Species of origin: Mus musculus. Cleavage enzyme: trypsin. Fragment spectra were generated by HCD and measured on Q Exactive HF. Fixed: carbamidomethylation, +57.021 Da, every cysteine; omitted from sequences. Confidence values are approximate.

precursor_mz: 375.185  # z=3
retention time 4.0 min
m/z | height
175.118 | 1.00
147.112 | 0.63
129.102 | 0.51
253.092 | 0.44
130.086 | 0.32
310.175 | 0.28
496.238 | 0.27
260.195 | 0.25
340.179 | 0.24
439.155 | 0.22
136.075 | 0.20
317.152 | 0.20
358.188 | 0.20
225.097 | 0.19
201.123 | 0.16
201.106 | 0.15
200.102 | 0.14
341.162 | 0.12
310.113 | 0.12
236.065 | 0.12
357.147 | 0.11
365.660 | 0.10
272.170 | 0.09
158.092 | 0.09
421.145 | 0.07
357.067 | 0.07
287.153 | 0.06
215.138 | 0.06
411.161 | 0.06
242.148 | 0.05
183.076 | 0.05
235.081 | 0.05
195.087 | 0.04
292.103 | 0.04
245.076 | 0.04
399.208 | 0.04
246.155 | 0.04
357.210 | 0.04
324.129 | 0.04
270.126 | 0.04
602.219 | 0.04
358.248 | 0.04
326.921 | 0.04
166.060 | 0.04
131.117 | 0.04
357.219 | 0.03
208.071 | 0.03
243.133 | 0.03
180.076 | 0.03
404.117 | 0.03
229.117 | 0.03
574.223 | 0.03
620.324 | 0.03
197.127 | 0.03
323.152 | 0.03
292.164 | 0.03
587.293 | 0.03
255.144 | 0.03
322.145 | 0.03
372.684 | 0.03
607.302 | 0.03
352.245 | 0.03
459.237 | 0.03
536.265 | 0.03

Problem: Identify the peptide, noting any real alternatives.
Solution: ELHHAHSHR
Confidence in the match: 98%
Runners-up: none

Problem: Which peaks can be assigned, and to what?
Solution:
175.118 → y1
399.208 → y3
536.265 → y4
607.302 → y5
372.684 → y6^2+
243.133 → b2
158.092 → y1-NH3
215.138 → a2

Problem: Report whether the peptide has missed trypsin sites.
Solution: The peptide contains none.

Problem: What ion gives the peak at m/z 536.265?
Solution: The signal at m/z 536.265 corresponds to y4, namely the last 4 residues (HSHR), charge 1+.

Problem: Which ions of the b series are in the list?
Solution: b2.

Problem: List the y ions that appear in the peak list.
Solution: y1, y3, y4, y5 and y6.